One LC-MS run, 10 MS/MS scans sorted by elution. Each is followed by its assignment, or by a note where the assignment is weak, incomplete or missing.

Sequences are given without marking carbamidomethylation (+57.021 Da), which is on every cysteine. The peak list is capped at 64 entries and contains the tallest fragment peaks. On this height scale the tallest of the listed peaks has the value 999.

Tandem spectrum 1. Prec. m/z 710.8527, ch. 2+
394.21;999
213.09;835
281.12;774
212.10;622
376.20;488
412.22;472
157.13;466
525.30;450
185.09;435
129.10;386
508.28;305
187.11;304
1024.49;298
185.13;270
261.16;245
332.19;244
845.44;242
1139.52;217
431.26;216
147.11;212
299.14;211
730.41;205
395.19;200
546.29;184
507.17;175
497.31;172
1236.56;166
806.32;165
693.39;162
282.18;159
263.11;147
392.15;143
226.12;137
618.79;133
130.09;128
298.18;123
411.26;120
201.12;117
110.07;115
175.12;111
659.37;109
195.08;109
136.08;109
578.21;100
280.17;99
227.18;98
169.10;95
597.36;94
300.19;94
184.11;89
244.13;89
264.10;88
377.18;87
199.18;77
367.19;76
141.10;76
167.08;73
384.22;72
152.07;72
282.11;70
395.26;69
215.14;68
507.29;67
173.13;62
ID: no reliable match

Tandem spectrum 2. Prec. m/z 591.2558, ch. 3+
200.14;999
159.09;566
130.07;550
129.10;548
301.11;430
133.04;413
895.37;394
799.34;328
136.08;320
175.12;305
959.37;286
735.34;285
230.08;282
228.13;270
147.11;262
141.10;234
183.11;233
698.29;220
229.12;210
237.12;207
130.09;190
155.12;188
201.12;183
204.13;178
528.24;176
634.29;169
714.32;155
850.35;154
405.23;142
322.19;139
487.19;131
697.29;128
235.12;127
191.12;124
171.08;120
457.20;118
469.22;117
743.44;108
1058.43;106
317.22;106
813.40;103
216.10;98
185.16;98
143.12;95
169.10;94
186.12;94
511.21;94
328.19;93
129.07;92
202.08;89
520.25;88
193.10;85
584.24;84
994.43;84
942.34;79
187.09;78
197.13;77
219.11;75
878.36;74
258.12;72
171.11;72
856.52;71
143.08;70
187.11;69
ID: none found

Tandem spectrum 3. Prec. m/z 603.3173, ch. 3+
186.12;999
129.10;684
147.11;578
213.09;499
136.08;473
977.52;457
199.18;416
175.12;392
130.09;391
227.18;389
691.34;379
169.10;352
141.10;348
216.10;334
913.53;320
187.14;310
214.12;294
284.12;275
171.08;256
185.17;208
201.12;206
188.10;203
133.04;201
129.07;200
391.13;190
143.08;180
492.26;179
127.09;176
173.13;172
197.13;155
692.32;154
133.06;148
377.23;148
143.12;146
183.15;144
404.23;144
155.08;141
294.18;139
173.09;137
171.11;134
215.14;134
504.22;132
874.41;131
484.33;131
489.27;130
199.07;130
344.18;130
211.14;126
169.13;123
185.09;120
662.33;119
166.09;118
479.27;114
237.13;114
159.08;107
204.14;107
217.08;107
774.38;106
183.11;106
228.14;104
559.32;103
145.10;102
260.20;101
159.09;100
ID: NVCTELLPLM[Oxidation]KPYGR with an M+1 precursor (35%)
Ions assigned:
| m/z | ion |
|---|---|
| 175.12 | y1 |
| 492.26 | y4 |
| 977.52 | y8 |
| 489.27 | y8(2+) |
| 214.12 | b2 |
| 913.53 | y8-CH4SO |
| 186.12 | a2 |
| 344.18 | int(TEL) |
| 391.13 | int(CTE) |
| 504.22 | int(CTEL) |
| 133.04 | imm. C(cam) |
| 136.08 | imm. Y |

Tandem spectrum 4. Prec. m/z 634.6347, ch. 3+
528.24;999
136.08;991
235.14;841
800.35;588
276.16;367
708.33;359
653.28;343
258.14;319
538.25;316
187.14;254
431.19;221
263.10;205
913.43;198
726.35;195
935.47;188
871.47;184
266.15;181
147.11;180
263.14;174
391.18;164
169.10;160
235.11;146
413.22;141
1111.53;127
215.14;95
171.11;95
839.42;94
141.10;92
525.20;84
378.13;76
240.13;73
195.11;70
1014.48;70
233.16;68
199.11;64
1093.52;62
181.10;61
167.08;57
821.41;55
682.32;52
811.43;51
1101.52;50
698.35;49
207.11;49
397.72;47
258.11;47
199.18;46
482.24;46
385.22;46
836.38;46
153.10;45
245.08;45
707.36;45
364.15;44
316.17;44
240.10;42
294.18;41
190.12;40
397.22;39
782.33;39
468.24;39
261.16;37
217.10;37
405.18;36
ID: YVPPAFDPTLFDFDEK with an M+1 precursor (99%)
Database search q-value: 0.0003
Ions assigned:
| m/z | ion |
|---|---|
| 147.11 | y1 |
| 276.16 | y2 |
| 391.18 | y3 |
| 538.25 | y4 |
| 653.28 | y5 |
| 800.35 | y6 |
| 913.43 | y7 |
| 1014.48 | y8 |
| 1111.53 | y9 |
| 263.14 | b2 |
| 258.14 | y2-H2O |
| 782.33 | y6-H2O |
| 1093.52 | y9-H2O |
| 235.14 | a2 |
| 141.10 | int(PA-CO) |
| 169.10 | int(PA) |
| 171.11 | int(PT-CO) |
| 181.10 | int(PT-H2O) |
| 187.14 | int(TL-CO) |
| 195.11 | int(PP) |
| 199.11 | int(PT) |
| 215.14 | int(TL) |
| 233.16 | int(LF-CO) |
| 235.11 | int(FD-CO) |
| 245.08 | int(DE) |
| 261.16 | int(LF) |
| 263.10 | int(FD) |
| 266.15 | int(PPA) |
| 294.18 | int(VPP) |
| 316.17 | int(PAF) |
| 378.13 | int(DFD) |
| 413.22 | int(PPAF) |
| 431.19 | int(PAFD) |
| 525.20 | int(FDFD) |
| 528.24 | int(PPAFD) |
| 136.08 | imm. Y |

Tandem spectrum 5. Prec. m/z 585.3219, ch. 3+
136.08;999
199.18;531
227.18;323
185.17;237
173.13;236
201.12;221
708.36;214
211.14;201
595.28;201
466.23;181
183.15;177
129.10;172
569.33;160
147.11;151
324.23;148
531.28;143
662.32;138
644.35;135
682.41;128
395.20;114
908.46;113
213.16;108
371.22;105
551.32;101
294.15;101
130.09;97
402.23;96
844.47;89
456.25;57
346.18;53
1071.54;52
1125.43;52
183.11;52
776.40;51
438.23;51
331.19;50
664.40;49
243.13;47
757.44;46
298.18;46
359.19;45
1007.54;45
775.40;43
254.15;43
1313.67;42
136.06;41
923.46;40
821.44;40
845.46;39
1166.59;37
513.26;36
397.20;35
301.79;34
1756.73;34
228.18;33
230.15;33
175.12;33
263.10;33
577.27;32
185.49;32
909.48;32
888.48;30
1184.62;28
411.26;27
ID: ISASPLLYSLLEATM[Oxidation]K with an M+1 precursor (99%)
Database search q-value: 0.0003
Ions assigned:
| m/z | ion |
|---|---|
| 147.11 | y1 |
| 294.15 | y2 |
| 395.20 | y3 |
| 466.23 | y4 |
| 595.28 | y5 |
| 708.36 | y6 |
| 821.44 | y7 |
| 908.46 | y8 |
| 1071.54 | y9 |
| 1184.62 | y10 |
| 201.12 | b2 |
| 359.19 | b4 |
| 456.25 | b5 |
| 569.33 | b6 |
| 682.41 | b7 |
| 845.46 | b8 |
| 129.10 | y1-H2O |
| 130.09 | y1-NH3 |
| 230.15 | y2-CH4SO |
| 402.23 | y4-CH4SO |
| 531.28 | y5-CH4SO |
| 577.27 | y5-H2O |
| 346.18 | y6-NH3(2+) |
| 844.47 | y8-CH4SO |
| 1007.54 | y9-CH4SO |
| 183.11 | b2-H2O |
| 254.15 | b3-H2O |
| 438.23 | b5-H2O |
| 551.32 | b6-H2O |
| 664.40 | b7-H2O |
| 173.13 | a2 |
| 183.15 | int(PL-CO) |
| 199.18 | int(LL-CO) |
| 211.14 | int(PL) |
| 227.18 | int(LL) |
| 243.13 | int(LE) |
| 298.18 | int(SPL) |
| 324.23 | int(PLL) |
| 411.26 | int(SPLL) |
| 136.08 | imm. Y |

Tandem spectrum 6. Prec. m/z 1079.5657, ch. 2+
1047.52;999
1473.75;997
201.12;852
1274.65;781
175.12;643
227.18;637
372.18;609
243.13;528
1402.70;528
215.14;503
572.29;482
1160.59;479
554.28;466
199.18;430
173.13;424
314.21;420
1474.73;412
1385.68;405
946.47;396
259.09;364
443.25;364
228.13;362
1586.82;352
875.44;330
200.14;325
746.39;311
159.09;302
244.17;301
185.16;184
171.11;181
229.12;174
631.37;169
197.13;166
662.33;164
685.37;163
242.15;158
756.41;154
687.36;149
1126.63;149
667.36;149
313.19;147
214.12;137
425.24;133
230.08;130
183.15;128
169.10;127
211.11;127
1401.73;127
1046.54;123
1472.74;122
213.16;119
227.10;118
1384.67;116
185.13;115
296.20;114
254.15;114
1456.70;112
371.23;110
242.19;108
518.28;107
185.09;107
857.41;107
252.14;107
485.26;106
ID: SLLEELAQNITAEDLEQ[Deamidated]LK (95%)
Error: +5.4 ppm | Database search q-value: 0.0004
Ions assigned:
| m/z | ion |
|---|---|
| 518.28 | y4 |
| 631.37 | y5 |
| 746.39 | y6 |
| 875.44 | y7 |
| 946.47 | y8 |
| 1047.52 | y9 |
| 1160.59 | y10 |
| 1274.65 | y11 |
| 1402.70 | y12 |
| 1473.75 | y13 |
| 1586.82 | y14 |
| 201.12 | b2 |
| 314.21 | b3 |
| 443.25 | b4 |
| 572.29 | b5 |
| 685.37 | b6 |
| 756.41 | b7 |
| 242.19 | y2-H2O |
| 371.23 | y3-H2O |
| 1385.68 | y12-NH3 |
| 1456.70 | y13-NH3 |
| 296.20 | b3-H2O |
| 425.24 | b4-H2O |
| 554.28 | b5-H2O |
| 667.36 | b6-H2O |
| 173.13 | a2 |
| 185.13 | int(LA) |
| 197.13 | int(IT-H2O) |
| 199.18 | int(LL-CO) |
| 200.14 | int(NI-CO) |
| 215.14 | int(IT) |
| 227.18 | int(LL) |
| 228.13 | int(NI) |
| 229.12 | int(DL) |
| 243.13 | int(LE) |
| 259.09 | int(EE) |
| 313.19 | int(LAQ) |
| 372.18 | int(LEE) |
| 485.26 | int(LLEE) |

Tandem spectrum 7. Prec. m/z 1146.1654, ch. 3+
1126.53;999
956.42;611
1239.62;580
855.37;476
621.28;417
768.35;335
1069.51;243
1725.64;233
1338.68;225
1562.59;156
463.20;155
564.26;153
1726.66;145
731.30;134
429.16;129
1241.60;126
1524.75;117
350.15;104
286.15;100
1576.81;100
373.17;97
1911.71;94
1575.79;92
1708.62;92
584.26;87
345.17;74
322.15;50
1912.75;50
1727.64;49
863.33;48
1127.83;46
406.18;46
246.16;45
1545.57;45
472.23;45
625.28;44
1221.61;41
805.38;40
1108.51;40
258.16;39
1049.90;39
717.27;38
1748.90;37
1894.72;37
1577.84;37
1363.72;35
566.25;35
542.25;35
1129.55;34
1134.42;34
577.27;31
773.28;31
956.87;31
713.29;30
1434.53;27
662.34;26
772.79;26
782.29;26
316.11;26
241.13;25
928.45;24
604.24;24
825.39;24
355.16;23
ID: GDSGGPLM[Oxidation]CQDNNAEYWWVIGLTSFGTGCAR with an M+1 precursor (90%) or GDSGGPLM[Oxidation]CQDN[Deamidated]NAEYWWVIGLTSFGTGCAR (5%)
A deamidated peptide is hard to tell from a heavier isotope of the unmodified one.
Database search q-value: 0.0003
Ions assigned (first sequence):
| m/z | ion |
|---|---|
| 246.16 | y2 |
| 406.18 | y3 |
| 463.20 | y4 |
| 564.26 | y5 |
| 621.28 | y6 |
| 768.35 | y7 |
| 855.37 | y8 |
| 956.42 | y9 |
| 1069.51 | y10 |
| 1126.53 | y11 |
| 1239.62 | y12 |
| 1338.68 | y13 |
| 1524.75 | y14 |
| 584.26 | b7 |
| 731.30 | b8 |
| 1134.42 | b11 |
| 1562.59 | b15 |
| 1725.64 | b16 |
| 1911.71 | b17 |
| 604.24 | y6-NH3 |
| 1108.51 | y11-H2O |
| 1221.61 | y12-H2O |
| 928.45 | y16-H2O(2+) |
| 566.25 | b7-H2O |
| 713.29 | b8-H2O |
| 1545.57 | b15-NH3 |
| 1708.62 | b16-NH3 |
| 1894.72 | b17-NH3 |
| 258.16 | int(WV-CO) |
| 286.15 | int(WV) |
| 322.15 | int(YW-CO) |
| 345.17 | int(WW-CO) |
| 350.15 | int(YW) |
| 373.17 | int(WW) |
| 472.23 | int(WWV) |

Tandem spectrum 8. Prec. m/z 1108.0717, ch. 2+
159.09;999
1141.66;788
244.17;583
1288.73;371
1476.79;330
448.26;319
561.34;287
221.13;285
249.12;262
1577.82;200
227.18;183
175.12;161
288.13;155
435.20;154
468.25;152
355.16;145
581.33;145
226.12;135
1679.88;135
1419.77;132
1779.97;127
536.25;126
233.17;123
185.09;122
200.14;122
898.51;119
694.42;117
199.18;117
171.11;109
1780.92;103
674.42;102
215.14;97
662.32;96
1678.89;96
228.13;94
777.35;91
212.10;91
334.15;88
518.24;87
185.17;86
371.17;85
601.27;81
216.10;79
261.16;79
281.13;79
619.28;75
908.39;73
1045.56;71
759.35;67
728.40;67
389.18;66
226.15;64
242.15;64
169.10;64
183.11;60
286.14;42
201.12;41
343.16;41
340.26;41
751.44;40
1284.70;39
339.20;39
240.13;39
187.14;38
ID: TFWTTTGMFPQELIIGFPK with an M+1 precursor (99%)
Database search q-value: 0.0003
Ions assigned:
| m/z | ion |
|---|---|
| 244.17 | y2 |
| 448.26 | y4 |
| 561.34 | y5 |
| 674.42 | y6 |
| 1141.66 | y10 |
| 1288.73 | y11 |
| 1419.77 | y12 |
| 1476.79 | y13 |
| 1678.89 | y15 |
| 249.12 | b2 |
| 435.20 | b3 |
| 536.25 | b4 |
| 226.15 | y2-H2O |
| 518.24 | b4-H2O |
| 619.28 | b5-H2O |
| 777.35 | b7-H2O |
| 908.39 | b8-H2O |
| 221.13 | a2 |
| 171.11 | int(IG) |
| 199.18 | int(LI-CO) |
| 226.12 | int(PQ) |
| 227.18 | int(LI) |
| 288.13 | int(WT) |
| 334.15 | int(FW) |
| 340.26 | int(LII) |
| 355.16 | int(PQE) |
| 371.17 | int(WTT-H2O) |
| 389.18 | int(WTT) |
| 468.25 | int(PQEL) |
| 581.33 | int(PQELI) |
| 159.09 | imm. W |
| 1679.88 | y15 M+1 |

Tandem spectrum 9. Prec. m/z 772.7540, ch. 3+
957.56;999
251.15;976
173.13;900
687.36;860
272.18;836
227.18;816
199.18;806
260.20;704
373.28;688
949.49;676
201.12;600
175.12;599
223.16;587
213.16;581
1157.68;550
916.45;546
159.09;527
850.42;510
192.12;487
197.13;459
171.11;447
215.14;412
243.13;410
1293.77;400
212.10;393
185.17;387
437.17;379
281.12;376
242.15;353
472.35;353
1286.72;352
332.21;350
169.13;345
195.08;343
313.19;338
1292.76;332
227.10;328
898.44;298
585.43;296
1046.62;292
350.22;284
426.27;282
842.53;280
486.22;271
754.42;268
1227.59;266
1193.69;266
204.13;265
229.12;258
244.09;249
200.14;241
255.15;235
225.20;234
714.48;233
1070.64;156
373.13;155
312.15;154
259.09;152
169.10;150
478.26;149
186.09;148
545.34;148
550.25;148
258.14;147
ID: WIGTSLEEIESIDQELVILK with an M+1 precursor (99%)
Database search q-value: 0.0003
Ions assigned:
| m/z | ion |
|---|---|
| 260.20 | y2 |
| 373.28 | y3 |
| 472.35 | y4 |
| 585.43 | y5 |
| 714.48 | y6 |
| 842.53 | y7 |
| 957.56 | y8 |
| 1070.64 | y9 |
| 1157.68 | y10 |
| 1286.72 | y11 |
| 916.45 | b8 |
| 898.44 | b8-H2O |
| 1227.59 | b11-H2O |
| 272.18 | a2 |
| 373.13 | int(DQE) |
| 486.22 | int(IDQE) |
| 159.09 | imm. W |

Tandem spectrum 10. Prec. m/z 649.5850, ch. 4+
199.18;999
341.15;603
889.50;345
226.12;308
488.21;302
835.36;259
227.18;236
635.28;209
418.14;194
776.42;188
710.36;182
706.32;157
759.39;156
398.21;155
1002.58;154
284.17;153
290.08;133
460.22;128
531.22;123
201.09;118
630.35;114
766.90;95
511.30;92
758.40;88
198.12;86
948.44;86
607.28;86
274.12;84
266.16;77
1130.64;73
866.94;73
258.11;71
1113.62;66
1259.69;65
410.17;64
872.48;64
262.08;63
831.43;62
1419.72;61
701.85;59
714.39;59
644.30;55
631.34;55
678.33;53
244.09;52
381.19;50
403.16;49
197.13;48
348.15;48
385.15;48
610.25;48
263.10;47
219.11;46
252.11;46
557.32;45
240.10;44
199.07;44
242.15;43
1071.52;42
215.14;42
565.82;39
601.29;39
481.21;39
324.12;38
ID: LIPQDFFAELCEQIIQHLNHK with an M+2 precursor (95%)
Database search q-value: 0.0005
Ions assigned:
| m/z | ion |
|---|---|
| 284.17 | y2 |
| 398.21 | y3 |
| 511.30 | y4 |
| 776.42 | y6 |
| 889.50 | y7 |
| 1002.58 | y8 |
| 1130.64 | y9 |
| 565.82 | y9(2+) |
| 1259.69 | y10 |
| 630.35 | y10(2+) |
| 1419.72 | y11 |
| 710.36 | y11(2+) |
| 766.90 | y12(2+) |
| 831.43 | y13(2+) |
| 866.94 | y14(2+) |
| 1071.52 | y17(2+) |
| 227.18 | b2 |
| 714.39 | b6 |
| 266.16 | y2-H2O |
| 381.19 | y3-NH3 |
| 759.39 | y6-NH3 |
| 872.48 | y7-NH3 |
| 1113.62 | y9-NH3 |
| 557.32 | y9-NH3(2+) |
| 701.85 | y11-NH3(2+) |
| 199.18 | a2 |
| 198.12 | int(PQ-CO) |
| 201.09 | int(AE) |
| 219.11 | int(FA) |
| 226.12 | int(PQ) |
| 240.10 | int(EQ-H2O) |
| 242.15 | int(QI) |
| 244.09 | int(QD) |
| 252.11 | int(NH) |
| 258.11 | int(EQ) |
| 262.08 | int(CE-CO) |
| 263.10 | int(DF) |
| 274.12 | int(LC) |
| 290.08 | int(CE) |
| 341.15 | int(PQD) |
| 348.15 | int(FAE) |
| 385.15 | int(ELC-H2O) |
| 403.16 | int(ELC) |
| 410.17 | int(DFF) |
| 418.14 | int(CEQ) |
| 481.21 | int(DFFA) |
| 488.21 | int(PQDF) |
| 531.22 | int(LCEQ) |
| 635.28 | int(PQDFF) |
| 706.32 | int(PQDFFA) |

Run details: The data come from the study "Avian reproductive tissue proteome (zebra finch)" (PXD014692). The sample was taken from Taeniopygia guttata. The proteins underwent trypsin digestion. Measured on Q Exactive (HCD).